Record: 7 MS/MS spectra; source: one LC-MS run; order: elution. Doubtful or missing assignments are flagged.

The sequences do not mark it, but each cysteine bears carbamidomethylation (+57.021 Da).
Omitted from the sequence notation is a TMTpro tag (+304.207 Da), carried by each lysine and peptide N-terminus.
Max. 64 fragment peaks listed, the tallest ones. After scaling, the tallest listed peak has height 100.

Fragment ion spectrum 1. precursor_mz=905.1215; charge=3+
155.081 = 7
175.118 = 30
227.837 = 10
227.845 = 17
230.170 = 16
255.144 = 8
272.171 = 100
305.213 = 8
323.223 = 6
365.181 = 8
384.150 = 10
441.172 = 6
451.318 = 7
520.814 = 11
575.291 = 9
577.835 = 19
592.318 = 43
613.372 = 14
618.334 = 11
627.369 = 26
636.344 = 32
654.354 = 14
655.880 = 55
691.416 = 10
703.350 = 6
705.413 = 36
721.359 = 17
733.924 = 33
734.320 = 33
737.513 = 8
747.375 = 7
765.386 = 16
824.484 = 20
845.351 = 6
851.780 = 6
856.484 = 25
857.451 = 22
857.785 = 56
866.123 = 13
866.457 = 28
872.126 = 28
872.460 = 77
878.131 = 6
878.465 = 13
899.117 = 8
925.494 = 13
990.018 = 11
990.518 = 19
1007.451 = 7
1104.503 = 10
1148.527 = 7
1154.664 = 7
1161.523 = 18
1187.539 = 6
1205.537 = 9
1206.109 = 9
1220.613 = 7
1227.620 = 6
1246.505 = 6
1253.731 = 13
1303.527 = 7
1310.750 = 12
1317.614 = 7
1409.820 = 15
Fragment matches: 155.081 (internal-GP), 175.118 (y1), 255.144 (y2-NH3), 272.171 (y2), 305.213 (tag ion), 384.150 (internal-PGGGD), 520.814 (b4++), 577.835 (b6++), 627.369 (b7++), 636.344 (y6-H3PO4), 655.880 (b8++), 705.413 (b9++), 733.924 (b10++), 734.320 (y6), 737.513 (b1), 765.386 (y7-H3PO4), 845.351 (y7-H2O), 872.126 (precursor-H3PO4+++), 872.460 (precursor-H3PO4+++ iso1), 899.117 (precursor-NH3+++), 925.494 (b15++), 990.018 (b16++), 990.518 (b16++ iso1), 1148.527 (y12-H3PO4), 1154.664 (b6), 1246.505 (y12), 1253.731 (b7), 1303.527 (y13), 1310.750 (b8), 1409.820 (b9)
Best match: KSSEGGVGVGPGGGDEPPTS[Phospho]PR with an M+1 precursor - 0.95

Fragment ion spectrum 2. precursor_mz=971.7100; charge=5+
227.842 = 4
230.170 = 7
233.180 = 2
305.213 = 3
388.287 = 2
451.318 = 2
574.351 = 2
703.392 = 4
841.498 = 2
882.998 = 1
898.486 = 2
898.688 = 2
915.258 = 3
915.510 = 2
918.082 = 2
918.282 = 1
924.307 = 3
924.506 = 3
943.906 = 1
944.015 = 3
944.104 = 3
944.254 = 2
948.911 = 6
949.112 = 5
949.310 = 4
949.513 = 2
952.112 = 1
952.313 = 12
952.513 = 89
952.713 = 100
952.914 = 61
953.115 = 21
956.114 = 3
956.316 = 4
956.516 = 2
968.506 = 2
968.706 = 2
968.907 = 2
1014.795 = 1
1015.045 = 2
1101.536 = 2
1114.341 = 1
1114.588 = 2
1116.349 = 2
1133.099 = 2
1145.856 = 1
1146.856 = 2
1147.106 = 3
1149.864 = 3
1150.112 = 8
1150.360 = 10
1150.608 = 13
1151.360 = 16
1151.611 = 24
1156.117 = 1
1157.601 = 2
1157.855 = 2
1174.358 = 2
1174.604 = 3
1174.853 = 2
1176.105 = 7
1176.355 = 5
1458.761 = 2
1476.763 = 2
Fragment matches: none
Best match: unidentified

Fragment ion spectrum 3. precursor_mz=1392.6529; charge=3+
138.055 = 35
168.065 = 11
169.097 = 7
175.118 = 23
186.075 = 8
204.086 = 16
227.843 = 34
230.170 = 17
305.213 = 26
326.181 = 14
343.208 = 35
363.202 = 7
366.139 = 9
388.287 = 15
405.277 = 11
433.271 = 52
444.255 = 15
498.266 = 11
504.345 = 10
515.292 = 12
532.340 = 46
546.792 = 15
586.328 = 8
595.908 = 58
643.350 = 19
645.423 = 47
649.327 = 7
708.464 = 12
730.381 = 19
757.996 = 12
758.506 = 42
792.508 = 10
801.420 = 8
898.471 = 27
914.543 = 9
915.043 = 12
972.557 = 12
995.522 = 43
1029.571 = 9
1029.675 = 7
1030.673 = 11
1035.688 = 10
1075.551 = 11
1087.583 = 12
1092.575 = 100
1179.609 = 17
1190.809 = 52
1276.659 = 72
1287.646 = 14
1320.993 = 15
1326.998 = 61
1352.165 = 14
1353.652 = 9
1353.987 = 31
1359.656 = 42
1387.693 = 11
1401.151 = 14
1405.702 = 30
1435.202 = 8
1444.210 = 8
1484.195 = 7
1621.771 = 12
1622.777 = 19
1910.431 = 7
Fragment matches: 169.097 (internal-PA), 175.118 (y1), 305.213 (tag ion), 326.181 (y3-NH3), 343.208 (y3), 363.202 (internal-PPPA), 405.277 (a1), 433.271 (b1), 444.255 (y4), 498.266 (y11++), 504.345 (a2), 515.292 (y5), 532.340 (b2), 546.792 (y12++), 586.328 (y6), 595.908 (b5++), 643.350 (y7), 645.423 (b3), 708.464 (b7++), 730.381 (y8), 757.996 (b8++), 758.506 (b4), 792.508 (b9-H3PO4++), 801.420 (y9), 898.471 (y10), 914.543 (b11-H3PO4++), 915.043 (b11-H3PO4++ iso1), 995.522 (y11), 1029.571 (b13-H3PO4++), 1075.551 (y12-NH3), 1092.575 (y12), 1179.609 (y13), 1190.809 (b5), 1276.659 (y14), 1387.693 (y15-H2O), 1405.702 (y15), 1621.771 (y17), 1622.777 (y17 iso1)
Best match: QVLLKPQVS[Phospho]EDDDDS[Phospho]DTDEPSPPPASGAATPAR with an M+2 precursor - 0.95; QVLLKPQVS[Phospho]EDDDDSDT[Phospho]DEPSPPPASGAATPAR with an M+2 precursor - 0.05

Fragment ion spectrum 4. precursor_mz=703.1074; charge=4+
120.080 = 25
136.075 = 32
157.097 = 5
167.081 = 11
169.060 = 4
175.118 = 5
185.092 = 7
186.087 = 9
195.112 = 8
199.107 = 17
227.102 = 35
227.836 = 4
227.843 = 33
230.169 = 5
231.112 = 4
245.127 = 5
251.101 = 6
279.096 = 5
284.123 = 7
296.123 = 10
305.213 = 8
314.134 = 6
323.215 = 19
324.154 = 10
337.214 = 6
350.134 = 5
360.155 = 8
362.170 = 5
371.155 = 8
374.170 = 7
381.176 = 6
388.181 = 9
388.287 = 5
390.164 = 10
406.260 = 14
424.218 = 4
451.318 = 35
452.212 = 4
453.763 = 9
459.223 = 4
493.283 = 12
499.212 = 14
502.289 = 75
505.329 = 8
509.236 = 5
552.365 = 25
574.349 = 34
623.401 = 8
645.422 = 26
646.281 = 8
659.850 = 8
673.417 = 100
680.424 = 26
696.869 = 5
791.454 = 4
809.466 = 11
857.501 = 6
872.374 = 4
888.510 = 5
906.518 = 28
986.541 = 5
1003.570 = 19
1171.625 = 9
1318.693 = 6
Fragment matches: 120.080 (imm F), 136.075 (imm Y), 157.097 (internal-PS-CO), 167.081 (internal-PS-H2O), 185.092 (internal-PS), 186.087 (internal-GQ), 195.112 (internal-PP), 199.107 (internal-PE-CO), 227.102 (internal-PE), 245.127 (internal-FP), 284.123 (internal-PEG), 296.123 (internal-PSE-H2O), 305.213 (tag ion), 314.134 (internal-PSE), 324.154 (internal-PPE), 371.155 (internal-PSEG), 374.170 (internal-FPE), 381.176 (internal-PPEG), 390.164 (internal-PEY), 406.260 (b1), 451.318 (y1), 452.212 (internal-PPEGA), 453.763 (y6++), 493.283 (y7-H2O++), 499.212 (internal-PSEGQ), 502.289 (y7++), 505.329 (b2), 552.365 (y2), 574.349 (b3-H3PO4), 623.401 (y3), 646.281 (internal-PSEGQF), 673.417 (b4-H3PO4), 680.424 (y4), 696.869 (y10++), 791.454 (y5-H2O), 809.466 (y5), 857.501 (b6-H3PO4), 888.510 (y6-H2O), 906.518 (y6), 986.541 (b7-H3PO4), 1003.570 (y7), 1171.625 (b9-H3PO4), 1318.693 (b10-H3PO4)
Best match: TVS[Phospho]VPSEGQFPEYPPEGATK with an M+1 precursor - 0.99

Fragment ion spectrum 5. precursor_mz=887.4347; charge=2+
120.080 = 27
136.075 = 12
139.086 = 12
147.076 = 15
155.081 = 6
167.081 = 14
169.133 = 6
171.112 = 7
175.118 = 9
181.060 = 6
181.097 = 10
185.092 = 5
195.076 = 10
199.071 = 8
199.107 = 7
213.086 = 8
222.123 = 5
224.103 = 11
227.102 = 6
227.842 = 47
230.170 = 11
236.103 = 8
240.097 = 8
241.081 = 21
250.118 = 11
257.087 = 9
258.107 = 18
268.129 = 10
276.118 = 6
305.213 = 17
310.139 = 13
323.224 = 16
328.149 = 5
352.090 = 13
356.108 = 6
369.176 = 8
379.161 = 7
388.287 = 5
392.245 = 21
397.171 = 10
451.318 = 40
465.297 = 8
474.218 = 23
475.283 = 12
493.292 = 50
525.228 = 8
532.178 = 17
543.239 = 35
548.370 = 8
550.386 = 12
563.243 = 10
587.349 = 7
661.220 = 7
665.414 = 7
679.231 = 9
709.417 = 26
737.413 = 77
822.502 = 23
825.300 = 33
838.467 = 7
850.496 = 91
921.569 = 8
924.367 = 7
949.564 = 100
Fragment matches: 120.080 (imm F), 147.076 (y1), 167.081 (internal-PS-H2O), 171.112 (internal-TP-CO), 181.097 (internal-TP-H2O), 185.092 (internal-PS), 199.107 (internal-TP), 258.107 (y2-H2O), 276.118 (y2), 305.213 (tag ion), 310.139 (internal-PTE-H2O), 328.149 (internal-PTE), 352.090 (internal-PSS[Phospho]), 392.245 (b1), 465.297 (a2), 474.218 (y4), 475.283 (b2-H2O), 493.292 (b2), 543.239 (y5-H3PO4), 679.231 (internal-PSS[Phospho]PTE), 709.417 (a4), 737.413 (b4), 822.502 (a5), 825.300 (y7), 850.496 (b5), 921.569 (a6), 924.367 (y8), 949.564 (b6)
Best match: STPFIVPSS[Phospho]PTEQ - 0.95

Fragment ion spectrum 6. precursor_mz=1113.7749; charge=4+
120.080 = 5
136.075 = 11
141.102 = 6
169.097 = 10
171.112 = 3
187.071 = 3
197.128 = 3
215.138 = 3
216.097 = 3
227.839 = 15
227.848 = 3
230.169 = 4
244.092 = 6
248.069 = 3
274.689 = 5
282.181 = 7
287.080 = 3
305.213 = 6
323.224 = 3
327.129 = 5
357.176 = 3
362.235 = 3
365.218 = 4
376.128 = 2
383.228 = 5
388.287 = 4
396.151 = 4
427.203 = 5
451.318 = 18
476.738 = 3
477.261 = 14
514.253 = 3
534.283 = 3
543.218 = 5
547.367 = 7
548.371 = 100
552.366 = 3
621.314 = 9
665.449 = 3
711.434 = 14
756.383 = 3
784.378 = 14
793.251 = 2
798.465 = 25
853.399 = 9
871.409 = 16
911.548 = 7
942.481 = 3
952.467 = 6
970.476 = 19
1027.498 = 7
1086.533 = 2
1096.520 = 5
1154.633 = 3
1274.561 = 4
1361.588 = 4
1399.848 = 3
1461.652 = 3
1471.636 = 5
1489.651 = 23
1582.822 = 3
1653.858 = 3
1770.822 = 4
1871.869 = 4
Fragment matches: 120.080 (imm F), 136.075 (imm Y), 141.102 (internal-PA-CO), 169.097 (internal-PA), 171.112 (internal-VA), 187.071 (internal-GE), 197.128 (internal-LT-H2O), 215.138 (internal-LT), 216.097 (internal-SQ), 244.092 (internal-NE), 248.069 (internal-SC), 274.689 (y2++), 282.181 (internal-PAL), 305.213 (tag ion), 327.129 (internal-PND), 357.176 (internal-EIN), 362.235 (b1), 376.128 (internal-CSQ), 383.228 (internal-PALT), 451.318 (y1), 477.261 (b2), 534.283 (b3), 548.371 (y2), 621.314 (b4), 711.434 (y3), 756.383 (a5), 784.378 (b5), 798.465 (y4), 853.399 (b6-H2O), 871.409 (b6), 911.548 (y5), 942.481 (a7), 952.467 (b7-H2O), 970.476 (b7), 1027.498 (b8), 1096.520 (b9-H2O), 1154.633 (y7), 1274.561 (b10), 1361.588 (b11), 1461.652 (a12), 1471.636 (b12-H2O), 1489.651 (b12), 1582.822 (y11), 1653.858 (y12), 1770.822 (b15), 1871.869 (b16)
Best match: GN[Deamidated]GSYSVGSCSQPALTPNDS[Phospho]FSTVAGEEINEISYPK - 0.90

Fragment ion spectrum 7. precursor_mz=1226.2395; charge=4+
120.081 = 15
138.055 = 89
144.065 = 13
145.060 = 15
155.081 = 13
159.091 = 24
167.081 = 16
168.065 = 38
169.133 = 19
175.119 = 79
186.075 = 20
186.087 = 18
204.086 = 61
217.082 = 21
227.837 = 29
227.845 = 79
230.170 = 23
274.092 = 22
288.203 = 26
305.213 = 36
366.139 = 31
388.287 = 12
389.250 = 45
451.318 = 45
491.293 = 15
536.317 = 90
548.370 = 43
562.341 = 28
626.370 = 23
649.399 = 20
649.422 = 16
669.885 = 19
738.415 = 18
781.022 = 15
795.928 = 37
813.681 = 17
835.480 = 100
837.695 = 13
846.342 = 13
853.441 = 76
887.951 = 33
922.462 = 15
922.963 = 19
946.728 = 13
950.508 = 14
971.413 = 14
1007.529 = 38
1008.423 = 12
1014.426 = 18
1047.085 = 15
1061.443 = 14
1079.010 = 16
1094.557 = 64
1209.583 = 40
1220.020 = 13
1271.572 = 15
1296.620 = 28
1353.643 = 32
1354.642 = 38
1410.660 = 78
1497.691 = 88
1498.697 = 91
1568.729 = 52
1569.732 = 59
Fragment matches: 120.081 (imm F), 145.060 (internal-SG), 159.091 (imm W), 175.119 (y1), 186.087 (internal-GQ), 217.082 (internal-TD), 288.203 (y2), 305.213 (tag ion), 389.250 (y3), 491.293 (b1), 536.317 (y4), 562.341 (b4++), 626.370 (b5++), 649.399 (y5), 669.885 (b6++), 738.415 (b7++), 795.928 (b8++), 835.480 (y6), 853.441 (b9++), 887.951 (b10-H3PO4++), 950.508 (y7), 1007.529 (y8), 1094.557 (y9), 1209.583 (y10), 1296.620 (y11), 1353.643 (y12), 1354.642 (y12 iso1), 1410.660 (y13), 1497.691 (y14), 1498.697 (y14 iso1), 1568.729 (y15), 1569.732 (y15 iso1)
Best match: WKAEQSHDDS[Phospho]S[Phospho]S[Phospho]EDS[Phospho]DAETDGQASGGSDSGDWIFTIR - 0.35; WKAEQSHDDS[Phospho]SS[Phospho]EDS[Phospho]DAET[Phospho]DGQASGGSDSGDWIFTIR - 0.20; WKAEQSHDDS[Phospho]S[Phospho]SEDS[Phospho]DAET[Phospho]DGQASGGSDSGDWIFTIR - 0.15; WKAEQSHDDS[Phospho]S[Phospho]S[Phospho]EDSDAET[Phospho]DGQASGGSDSGDWIFTIR - 0.15; something else - 0.15

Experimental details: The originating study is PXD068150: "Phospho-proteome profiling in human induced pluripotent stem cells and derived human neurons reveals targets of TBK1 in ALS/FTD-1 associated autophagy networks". Sample from Homo sapiens. Sample details: method: TMTpro 18-plex, Orbitrap HCD MS2. Digestion was done with trypsin. Frag. method: HCD.